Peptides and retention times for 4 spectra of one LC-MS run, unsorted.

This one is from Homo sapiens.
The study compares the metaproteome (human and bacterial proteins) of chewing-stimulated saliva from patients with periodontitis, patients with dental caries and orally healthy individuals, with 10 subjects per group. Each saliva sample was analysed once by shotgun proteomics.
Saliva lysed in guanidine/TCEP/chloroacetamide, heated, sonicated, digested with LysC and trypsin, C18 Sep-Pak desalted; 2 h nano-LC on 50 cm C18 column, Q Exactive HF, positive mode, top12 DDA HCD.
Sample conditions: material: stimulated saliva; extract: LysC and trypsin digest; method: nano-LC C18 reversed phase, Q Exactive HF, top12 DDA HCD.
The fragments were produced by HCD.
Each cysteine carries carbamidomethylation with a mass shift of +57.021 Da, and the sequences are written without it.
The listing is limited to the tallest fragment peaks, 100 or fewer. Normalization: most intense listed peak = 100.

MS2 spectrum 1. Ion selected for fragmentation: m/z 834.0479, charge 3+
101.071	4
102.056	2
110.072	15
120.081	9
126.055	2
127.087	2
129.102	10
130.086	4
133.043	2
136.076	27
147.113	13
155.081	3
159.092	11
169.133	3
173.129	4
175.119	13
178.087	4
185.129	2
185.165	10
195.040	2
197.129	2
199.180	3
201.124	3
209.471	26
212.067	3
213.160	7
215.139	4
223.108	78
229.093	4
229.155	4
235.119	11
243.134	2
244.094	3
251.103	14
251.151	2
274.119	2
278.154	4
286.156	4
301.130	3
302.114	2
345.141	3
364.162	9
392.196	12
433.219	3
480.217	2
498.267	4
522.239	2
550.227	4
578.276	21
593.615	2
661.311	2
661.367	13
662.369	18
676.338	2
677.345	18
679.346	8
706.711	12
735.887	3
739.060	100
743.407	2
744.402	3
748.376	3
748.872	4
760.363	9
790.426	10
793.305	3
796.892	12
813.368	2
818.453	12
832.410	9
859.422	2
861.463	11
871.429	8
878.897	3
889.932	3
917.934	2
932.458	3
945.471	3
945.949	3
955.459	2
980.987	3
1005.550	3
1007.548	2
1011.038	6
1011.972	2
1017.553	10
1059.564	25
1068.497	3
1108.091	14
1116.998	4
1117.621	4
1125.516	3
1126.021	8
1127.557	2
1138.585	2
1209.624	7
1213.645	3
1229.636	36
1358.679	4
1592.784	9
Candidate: SYNNNEDAPHEPDGVALVWNMK
Chance of being right: 99%
Fragment ions:
ion	m/z
a(2)	223.108
y(11)	1229.636
immonium Y	136.076
y(4)	578.276
y(5)	677.345
immonium H	110.072
b(2)	251.103
y(1)	147.113
y(3)	392.196
y(14)^2+	796.892
y(7)	861.463
int(PH)	235.119
immonium W	159.092
y(1)-H2O	129.102
y(9)	1017.553
y(6)	790.426
int(LV-CO)	185.165
y(14)	1592.784
int(PHE)	364.162
y(15)^2+	832.410
y(20)^2+ isotope	1126.021
int(LV)	213.160
y(12)	1358.679
y(1)-NH3	130.086
int(NN)	229.093
y(20)-NH3^2+	1116.998
int(VW)	286.156
y(2)	278.154
y(13)^2+ isotope	748.872
y(20)^2+	1125.516
y(16)^2+	889.932
y(13)^2+	748.376
int(WN)	301.130
y(19)^2+	1068.497
int(NE)	244.094
immonium E	102.056
int(AL)	185.129
tR = 123.3 min

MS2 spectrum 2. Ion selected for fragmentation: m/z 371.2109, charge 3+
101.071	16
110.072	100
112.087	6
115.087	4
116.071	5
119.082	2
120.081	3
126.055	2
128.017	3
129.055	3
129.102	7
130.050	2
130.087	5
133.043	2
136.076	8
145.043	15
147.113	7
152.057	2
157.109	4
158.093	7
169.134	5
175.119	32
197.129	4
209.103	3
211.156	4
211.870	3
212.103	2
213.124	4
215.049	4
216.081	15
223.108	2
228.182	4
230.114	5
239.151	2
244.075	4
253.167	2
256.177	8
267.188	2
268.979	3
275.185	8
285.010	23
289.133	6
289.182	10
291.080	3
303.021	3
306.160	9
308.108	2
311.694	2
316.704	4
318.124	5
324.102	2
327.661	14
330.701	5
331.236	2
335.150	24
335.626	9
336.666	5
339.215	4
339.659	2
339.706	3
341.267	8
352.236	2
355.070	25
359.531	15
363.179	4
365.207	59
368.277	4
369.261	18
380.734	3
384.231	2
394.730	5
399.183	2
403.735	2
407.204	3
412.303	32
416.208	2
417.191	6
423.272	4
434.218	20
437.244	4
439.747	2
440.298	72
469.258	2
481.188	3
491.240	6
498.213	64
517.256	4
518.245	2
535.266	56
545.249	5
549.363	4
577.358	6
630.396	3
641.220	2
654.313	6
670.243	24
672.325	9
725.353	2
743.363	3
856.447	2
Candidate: RVIAHTQMR
Chance of being right: 99%
Fragment ions:
ion	m/z
immonium H	110.072
b(4)	440.298
int(HTQM)	498.213
prec-H2O^3+	365.207
y(4)	535.266
a(4)	412.303
y(1)	175.119
y(3)	434.218
b(3)	369.261
immonium Q	101.071
y(5)-H2O^2+	327.661
b(5)^2+	289.182
y(2)	306.160
y(5)	672.325
a(3)	341.267
b(2)	256.177
y(1)-NH3	158.093
immonium R-NH3	112.087
y(5)-H2O	654.313
b(5)	577.358
y(3)-NH3	417.191
y(2)-NH3	289.133
int(TQ)	230.114
y(5)^2+	336.666
b(6)-H2O^2+	330.701
b(7)-H2O^2+	394.730
y(1)-H2O	157.109
b(4)-NH3	423.272
y(4)-H2O	517.256
a(2)	228.182
y(6)-H2O^2+	363.179
a(5)	549.363
y(6)	743.363
b(6)^2+	339.706
int(AH)	209.103
b(2)-NH3^2+	120.081
y(3)-H2O	416.208
b(8)^2+	469.258
b(3)-NH3	352.236
b(2)-NH3	239.151
y(6)-H2O	725.353
y(4)-NH3	518.245
b(7)^2+	403.735
int(TQ-H2O)	212.103
y(7)	856.447
tR = 21.3 min

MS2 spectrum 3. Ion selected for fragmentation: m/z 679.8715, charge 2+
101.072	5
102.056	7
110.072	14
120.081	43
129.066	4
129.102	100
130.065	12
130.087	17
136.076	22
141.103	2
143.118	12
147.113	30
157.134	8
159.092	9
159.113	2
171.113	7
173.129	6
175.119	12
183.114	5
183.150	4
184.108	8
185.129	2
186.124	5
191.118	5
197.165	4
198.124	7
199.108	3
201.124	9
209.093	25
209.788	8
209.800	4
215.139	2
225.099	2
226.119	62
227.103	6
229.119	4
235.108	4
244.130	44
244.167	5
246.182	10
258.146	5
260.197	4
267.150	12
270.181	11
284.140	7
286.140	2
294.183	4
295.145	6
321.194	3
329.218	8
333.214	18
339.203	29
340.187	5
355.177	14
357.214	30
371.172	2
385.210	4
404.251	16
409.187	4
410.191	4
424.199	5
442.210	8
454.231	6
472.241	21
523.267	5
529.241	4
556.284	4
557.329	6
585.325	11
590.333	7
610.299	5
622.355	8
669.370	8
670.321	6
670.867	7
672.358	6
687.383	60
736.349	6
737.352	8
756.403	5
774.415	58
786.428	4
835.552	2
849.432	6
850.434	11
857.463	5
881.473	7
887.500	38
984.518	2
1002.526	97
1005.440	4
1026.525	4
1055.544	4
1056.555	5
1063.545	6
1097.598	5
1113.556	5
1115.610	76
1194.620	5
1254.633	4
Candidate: DKLDLSPWASVK
Chance of being right: 99%
Fragment ions:
ion	m/z
y(1)-H2O	129.102
y(9)	1002.526
y(10)	1115.610
b(2)-H2O	226.119
y(6)	687.383
y(7)	774.415
b(2)	244.130
y(8)	887.500
b(3)	357.214
y(1)	147.113
b(3)-H2O	339.203
b(4)	472.241
y(3)	333.214
y(1)-NH3	130.087
y(4)	404.251
int(PWA)	355.177
b(5)	585.325
y(2)	246.182
int(LS)	201.124
immonium W	159.092
y(11)^2+	622.355
int(SPWA)	442.210
y(6)-H2O	669.370
a(3)	329.218
int(PW)	284.140
prec-H2O^2+	670.867
y(5)	590.333
b(2)-NH3	227.103
a(5)	557.329
int(LS-CO)	173.129
b(6)	672.358
b(4)-H2O	454.231
y(10)-H2O	1097.598
b(11)-H2O	1194.620
b(3)-NH3	340.187
b(10)	1113.556
int(LS-H2O)	183.114
y(7)-H2O	756.403
int(ASV)	258.146
int(LD)	229.119
b(7)^2+	385.210
b(9)	1026.525
y(9)-H2O	984.518
int(SPW)	371.172
tR = 113.6 min

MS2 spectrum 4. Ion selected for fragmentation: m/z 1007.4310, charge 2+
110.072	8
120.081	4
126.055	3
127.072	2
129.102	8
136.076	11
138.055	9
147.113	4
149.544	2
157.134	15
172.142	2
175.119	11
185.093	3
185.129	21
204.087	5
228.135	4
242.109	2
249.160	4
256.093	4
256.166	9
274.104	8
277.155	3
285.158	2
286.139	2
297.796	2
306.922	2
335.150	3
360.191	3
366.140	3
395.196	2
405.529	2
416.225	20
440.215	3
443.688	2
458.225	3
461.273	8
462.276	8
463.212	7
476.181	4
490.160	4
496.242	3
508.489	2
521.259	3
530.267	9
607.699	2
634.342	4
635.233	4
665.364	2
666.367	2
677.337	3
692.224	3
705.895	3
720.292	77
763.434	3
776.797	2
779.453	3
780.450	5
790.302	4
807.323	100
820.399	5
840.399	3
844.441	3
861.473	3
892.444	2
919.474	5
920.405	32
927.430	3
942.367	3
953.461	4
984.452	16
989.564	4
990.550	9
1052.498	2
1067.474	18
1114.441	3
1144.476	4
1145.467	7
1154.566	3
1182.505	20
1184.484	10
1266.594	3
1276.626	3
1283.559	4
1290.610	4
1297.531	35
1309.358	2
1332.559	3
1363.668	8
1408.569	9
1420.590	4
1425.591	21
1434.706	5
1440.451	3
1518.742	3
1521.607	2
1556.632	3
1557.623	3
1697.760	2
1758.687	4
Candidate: AIASDMQDDFISPCGACR
Chance of being right: 99%
Fragment ions:
ion	m/z
y(7)	807.323
y(6)	720.292
y(11)	1297.531
y(8)	920.405
y(12)	1425.591
b(2)	185.129
y(10)	1182.505
y(9)	1067.474
a(2)	157.134
y(1)	175.119
b(3)	256.166
y(12)-NH3	1408.569
int(ASD)	274.104
y(4)	463.212
immonium F	120.081
y(7)-NH3	790.302
int(ASD-H2O)	256.093
y(15)	1758.687
int(DMQD)	490.160
b(5)-H2O	440.215
b(5)	458.225
y(13) isotope	1557.623
int(SP)	185.093
y(2)	335.150
y(13)	1556.632
tR = 110.9 min